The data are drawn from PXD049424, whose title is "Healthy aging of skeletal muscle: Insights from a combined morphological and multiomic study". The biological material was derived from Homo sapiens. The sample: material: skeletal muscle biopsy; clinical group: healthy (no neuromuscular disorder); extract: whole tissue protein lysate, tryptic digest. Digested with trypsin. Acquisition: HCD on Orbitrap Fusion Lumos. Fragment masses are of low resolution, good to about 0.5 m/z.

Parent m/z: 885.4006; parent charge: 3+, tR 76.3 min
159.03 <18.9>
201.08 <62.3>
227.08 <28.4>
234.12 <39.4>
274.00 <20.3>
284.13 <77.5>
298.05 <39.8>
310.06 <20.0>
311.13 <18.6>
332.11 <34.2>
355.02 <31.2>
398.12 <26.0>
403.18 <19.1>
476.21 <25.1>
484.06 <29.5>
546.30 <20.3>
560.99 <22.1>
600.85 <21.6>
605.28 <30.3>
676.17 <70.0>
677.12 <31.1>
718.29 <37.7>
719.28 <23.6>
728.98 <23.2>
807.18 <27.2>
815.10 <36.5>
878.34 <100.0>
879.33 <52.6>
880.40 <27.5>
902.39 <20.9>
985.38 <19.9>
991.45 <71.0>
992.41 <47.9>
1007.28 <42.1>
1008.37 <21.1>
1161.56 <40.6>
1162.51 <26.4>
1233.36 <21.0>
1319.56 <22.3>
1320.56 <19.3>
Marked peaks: 201.08: b2; 234.12: y2; 332.11: b3; 476.21: y4; 605.28: y5; 718.29: y6; 878.34: y7; 879.33: y7 isotope; 991.45: y8; 992.41: y8 isotope; 1007.28: b9; 1008.37: b9 isotope; 1161.56: y10; 1162.51: y10 isotope; 1233.36: b11; 1319.56: y12; 1320.56: y12 isotope
Best match: AEMPDGQYDPETGTGLLC(+57.02)IEELSK with an M+1 precursor, 0.35 / AEMPDGQ(+0.98)YDPETGTGLLC(+57.02)IEELSK, 0.35
A deamidated peptide is hard to tell from a heavier isotope of the unmodified one.
Neutral mass: 2653.180 Da (M+1 peak)